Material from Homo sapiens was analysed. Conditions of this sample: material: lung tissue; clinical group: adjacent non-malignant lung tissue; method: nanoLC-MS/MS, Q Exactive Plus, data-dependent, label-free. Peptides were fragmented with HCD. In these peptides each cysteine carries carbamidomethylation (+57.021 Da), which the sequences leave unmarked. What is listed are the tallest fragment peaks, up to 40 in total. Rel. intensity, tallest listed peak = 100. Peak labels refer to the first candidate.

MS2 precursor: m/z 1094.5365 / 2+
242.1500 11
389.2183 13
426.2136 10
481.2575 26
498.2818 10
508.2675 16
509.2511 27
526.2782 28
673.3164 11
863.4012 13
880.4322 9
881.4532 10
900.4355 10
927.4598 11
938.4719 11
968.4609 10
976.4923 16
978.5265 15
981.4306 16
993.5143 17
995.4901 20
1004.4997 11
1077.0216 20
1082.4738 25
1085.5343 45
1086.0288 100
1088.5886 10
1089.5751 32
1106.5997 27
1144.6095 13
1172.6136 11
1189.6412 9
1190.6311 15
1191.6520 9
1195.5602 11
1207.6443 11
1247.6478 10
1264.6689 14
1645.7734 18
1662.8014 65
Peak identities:
- 242.15: b2
- 389.22: b3
- 498.28: a4
- 508.27: b4-H2O
- 509.25: b4-NH3
- 526.28: b4
- 863.40: b7-NH3
- 880.43: b7
- 900.44: y16^2
- 938.47: b17-NH3^2
- 976.49: b8-NH3
- 981.43: y9
- 993.51: b8
- 995.49: b18-NH3^2
- 1082.47: y10
- 1085.53: p-H2O^2
- 1086.03: p-NH3^2
- 1088.59: b9-H2O
- 1089.58: b9-NH3
- 1106.60: b9
- 1189.64: b10-H2O
- 1190.63: b10-NH3
- 1195.56: y11
- 1207.64: b10
- 1247.65: b11-NH3
- 1264.67: b11
- 1645.77: y15-NH3
- 1662.80: y15
Match: QLFHPEQLITGKEDAANNY (0.65); or QIFHPEQLITGKEDAANNY (0.25)